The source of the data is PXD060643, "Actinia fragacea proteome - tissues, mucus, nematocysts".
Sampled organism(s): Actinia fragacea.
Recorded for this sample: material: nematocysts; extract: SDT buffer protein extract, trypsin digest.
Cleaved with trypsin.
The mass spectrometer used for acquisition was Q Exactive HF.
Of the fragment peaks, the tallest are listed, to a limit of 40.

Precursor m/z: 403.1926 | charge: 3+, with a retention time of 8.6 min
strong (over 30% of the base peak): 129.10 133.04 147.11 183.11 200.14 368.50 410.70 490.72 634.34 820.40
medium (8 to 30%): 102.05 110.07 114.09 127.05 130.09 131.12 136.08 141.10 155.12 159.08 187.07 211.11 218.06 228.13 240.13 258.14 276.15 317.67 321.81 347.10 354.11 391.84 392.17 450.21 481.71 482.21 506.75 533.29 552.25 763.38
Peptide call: NLC(cam)GETEKEK - confident
Modifications: carbamidomethylation on C3; Chemical formula: C48H82N14O20S; Calculated monoisotopic mass: 1206.5551 Da; Error: +0.8 ppm; Intensity explained: 70%; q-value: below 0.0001; Precursor neutral mass: 1206.556 Da
Peak assignments: 147.11 = y1 +K, 276.15 = y2 +E, 533.29 = y4 +EK, 634.34 = y5 +T, 317.67 = y5²⁺, 763.38 = y6 +E, 820.40 = y7 +G, 410.70 = y7²⁺, 490.72 = y8²⁺ +C(cam), 228.13 = b2 +NL, 129.10 = y1-H2O, 130.09 = y1-NH3, 258.14 = y2-H2O, 481.71 = y8-H2O²⁺, 482.21 = y8-NH3²⁺, 211.11 = b2-NH3, 200.14 = a2, 159.08 = internal GE-CO, 187.07 = internal GE, 218.06 = internal C(cam)G, 347.10 = internal C(cam)GE, 102.05 = imm(E), 133.04 = imm(C(cam))